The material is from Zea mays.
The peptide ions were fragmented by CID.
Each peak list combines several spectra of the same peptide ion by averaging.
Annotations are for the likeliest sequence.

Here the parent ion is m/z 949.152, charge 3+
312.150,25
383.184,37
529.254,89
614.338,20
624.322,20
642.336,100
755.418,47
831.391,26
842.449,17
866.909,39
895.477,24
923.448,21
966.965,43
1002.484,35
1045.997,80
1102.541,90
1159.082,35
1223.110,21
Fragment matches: {"b3-H2O": 312.150, "b4-H2O": 383.184, "b5": 529.254, "a6": 614.338, "b6-H2O": 624.322, "b6": 642.336, "b7": 755.418, "y15^2": 831.391, "b8": 842.449, "y16^2": 866.909, "b9-H2O": 895.477, "y17^2": 923.448, "y18^2": 966.965, "y19^2": 1002.484, "y20^2": 1045.997, "y21^2": 1102.541, "y22^2": 1159.082, "y23^2": 1223.110}
Peptide: DITAQIISASIAGDM(ox)VLASAYSHELPR
Match probability: 90%
Elemental formula: C123H201N33O42S
Calculated mass: 2844.4328 Da
Residues the ladder does not order: D1-A4, G13-R27